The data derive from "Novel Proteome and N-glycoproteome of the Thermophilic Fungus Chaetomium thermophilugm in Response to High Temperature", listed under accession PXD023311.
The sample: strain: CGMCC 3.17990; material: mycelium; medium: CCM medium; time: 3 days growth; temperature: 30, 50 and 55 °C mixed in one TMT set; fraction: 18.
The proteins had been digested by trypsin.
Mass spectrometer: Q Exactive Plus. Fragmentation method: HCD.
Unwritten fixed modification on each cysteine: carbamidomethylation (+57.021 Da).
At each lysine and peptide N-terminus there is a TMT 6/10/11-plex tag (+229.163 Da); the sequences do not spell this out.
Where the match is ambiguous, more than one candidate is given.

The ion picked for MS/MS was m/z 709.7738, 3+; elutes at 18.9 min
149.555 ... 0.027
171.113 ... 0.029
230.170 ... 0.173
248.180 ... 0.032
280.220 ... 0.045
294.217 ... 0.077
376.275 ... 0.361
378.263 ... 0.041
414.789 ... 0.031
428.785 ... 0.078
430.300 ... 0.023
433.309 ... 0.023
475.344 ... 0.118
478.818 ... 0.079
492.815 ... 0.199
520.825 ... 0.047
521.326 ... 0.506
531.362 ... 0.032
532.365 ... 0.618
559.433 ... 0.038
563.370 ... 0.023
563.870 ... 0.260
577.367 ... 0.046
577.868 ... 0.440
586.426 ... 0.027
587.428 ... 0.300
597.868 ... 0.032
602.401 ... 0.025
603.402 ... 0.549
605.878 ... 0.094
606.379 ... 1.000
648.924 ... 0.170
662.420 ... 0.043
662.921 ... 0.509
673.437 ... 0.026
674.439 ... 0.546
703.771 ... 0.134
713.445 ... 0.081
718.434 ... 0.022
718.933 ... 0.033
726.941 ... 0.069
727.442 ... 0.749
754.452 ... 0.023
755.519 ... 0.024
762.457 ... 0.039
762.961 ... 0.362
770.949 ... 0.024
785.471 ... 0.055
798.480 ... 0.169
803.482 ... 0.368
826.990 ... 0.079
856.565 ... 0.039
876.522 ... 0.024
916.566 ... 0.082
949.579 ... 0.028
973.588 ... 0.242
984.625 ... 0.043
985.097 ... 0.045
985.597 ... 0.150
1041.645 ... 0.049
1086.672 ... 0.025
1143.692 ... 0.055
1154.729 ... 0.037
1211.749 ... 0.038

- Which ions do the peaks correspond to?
  376.275 y1 +K, 475.344 y2 +V, 532.365 y3 +G, 603.402 y4 +A, 674.439 y5 +A, 803.482 y6 +E, 916.566 y7 +L, 973.588 y8 +G, 1086.672 y9 +L, 1143.692 y10 +G, 770.949 y14++, 587.428 b1 +K, 294.217 b1++, 755.519 b3 +PA, 378.263 b3++, 856.565 b4 +T, 428.785 b4++, 984.625 b5 +Q, 492.815 b5++, 1041.645 b6 +G, 521.326 b6++, 1154.729 b7 +L, 577.868 b7++, 1211.749 b8 +G, 606.379 b8++, 662.921 b9++ +L, 727.442 b10++ +E, 762.961 b11++ +A, 798.480 b12++ +A, 826.990 b13++ +G, 876.522 b14++ +V, 785.471 y6-H2O, 597.868 b8-NH3++, 718.434 b10-H2O++, 718.933 b10-NH3++, 754.452 b11-NH3++, 559.433 a1, 703.771 p-H2O+++, 171.113 int. GL, 230.170 intact tag

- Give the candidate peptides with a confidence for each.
    KPATQGLGLEAAGVK (high)

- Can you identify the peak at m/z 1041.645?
  At m/z 1041.645: b6, corresponding to the first 6 residues (KPATQG), charge 1+.